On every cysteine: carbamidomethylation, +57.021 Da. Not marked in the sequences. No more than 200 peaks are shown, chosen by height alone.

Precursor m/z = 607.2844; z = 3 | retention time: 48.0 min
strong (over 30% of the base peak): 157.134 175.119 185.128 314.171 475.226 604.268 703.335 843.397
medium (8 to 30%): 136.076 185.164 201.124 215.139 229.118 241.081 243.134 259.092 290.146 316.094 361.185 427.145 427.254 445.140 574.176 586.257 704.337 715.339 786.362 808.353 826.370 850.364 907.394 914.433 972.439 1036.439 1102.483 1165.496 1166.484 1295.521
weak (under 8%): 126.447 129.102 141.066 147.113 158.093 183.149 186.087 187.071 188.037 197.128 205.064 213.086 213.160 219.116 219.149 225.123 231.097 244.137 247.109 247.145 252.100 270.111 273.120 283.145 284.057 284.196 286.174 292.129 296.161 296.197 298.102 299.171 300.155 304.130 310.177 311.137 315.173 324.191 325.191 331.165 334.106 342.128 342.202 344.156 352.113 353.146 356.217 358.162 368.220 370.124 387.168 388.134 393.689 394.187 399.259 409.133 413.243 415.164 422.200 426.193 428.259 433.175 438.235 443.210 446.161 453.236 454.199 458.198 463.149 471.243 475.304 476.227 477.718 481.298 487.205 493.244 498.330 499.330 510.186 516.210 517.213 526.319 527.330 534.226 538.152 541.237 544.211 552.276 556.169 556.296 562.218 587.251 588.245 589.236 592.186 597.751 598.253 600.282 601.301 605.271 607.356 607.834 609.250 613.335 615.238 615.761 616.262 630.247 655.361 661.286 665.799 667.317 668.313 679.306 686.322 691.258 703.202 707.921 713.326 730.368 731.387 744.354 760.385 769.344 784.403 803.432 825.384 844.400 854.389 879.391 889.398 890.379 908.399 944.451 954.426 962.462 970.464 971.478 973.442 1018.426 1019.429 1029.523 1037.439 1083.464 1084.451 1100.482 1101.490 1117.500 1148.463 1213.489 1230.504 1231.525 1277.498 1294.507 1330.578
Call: ALELVEEEGM[+15.9949]VENADR (confidence 0.99)
Mods: oxidation on M10
Chemical formula: C74H122N20O31S
Theoretical neutral mass: 1818.8306 Da
Matched intensity: 75%
Taxon: Sordaria macrospora
Assignments:
  157.134 a2
  158.093 y1-NH3
  175.119 y1
  185.128 b2
  185.164 int(LV-CO)
  186.087 int(NA)
  187.071 int(EG)
  201.124 int(VE-CO)
  205.064 int(GM[+15.9949])
  213.160 int(LV)
  215.139 int(LE-CO)
  219.116 int(M[+15.9949]V-CO)
  225.123 int(LE-H2O)
  229.118 int(VE)
  231.097 int(EE-CO)
  241.081 int(EE-H2O)
  243.134 int(LE)
  244.137 int(LE) 13C
  247.109 int(M[+15.9949]V)
  259.092 int(EE)
  273.120 y2-NH3
  286.174 a3
  290.146 y2
  296.161 b3-H2O
  304.130 int(GM[+15.9949]V)
  314.171 b3
  315.173 b3 13C
  316.094 int(EGM[+15.9949]-H2O)
  324.191 int(ELV-H2O)
  334.106 int(EGM[+15.9949])
  342.202 int(ELV)
  344.156 y3-NH3
  356.217 int(LEL)
  358.162 int(VEE)
  361.185 y3
  370.124 int(EEE-H2O)
  388.134 int(EEE)
  399.259 a4
  422.200 y8-CH4SO 2+
  427.254 b4
  428.259 b4 13C
  433.175 int(EGM[+15.9949]V)
  454.199 y8 2+
  458.198 y4-NH3
  463.149 int(EEGM[+15.9949])
  471.243 int(ELVE)
  475.226 y4
  476.227 y4 13C
  487.205 int(VEEE)
  498.330 a5
  499.330 a5 13C
  526.319 b5
  586.257 y5-H2O
  587.251 y5-NH3
  604.268 y5
  605.271 y5 13C
  655.361 b6
  686.322 y6-NH3
  703.335 y6
  704.337 y6 13C
  784.403 b7
  843.397 y8-CH4SO
  844.400 y8-CH4SO 13C
  850.364 y7
  889.398 y8-H2O
  890.379 y8-NH3
  907.394 y8
  908.399 y8 13C
  970.464 b9
  972.439 y9-CH4SO
  973.442 y9-CH4SO 13C
  1018.426 y9-H2O
  1019.429 y9-H2O 13C
  1036.439 y9
  1037.439 y9 13C
  1117.500 b10
  1148.463 y10-NH3
  1165.496 y10
  1277.498 y11-NH3
  1294.507 y11

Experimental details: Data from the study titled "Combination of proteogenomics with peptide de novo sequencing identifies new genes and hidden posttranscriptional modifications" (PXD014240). The sample material stems from Sordaria macrospora. The sample: strain: R19027 (wild type); genotype: wild type; genome: PRJNA391581; material: mycelium; time: 7 days; medium: BMM liquid medium; method: trypsin digestion, pH 8. Digestion: trypsin.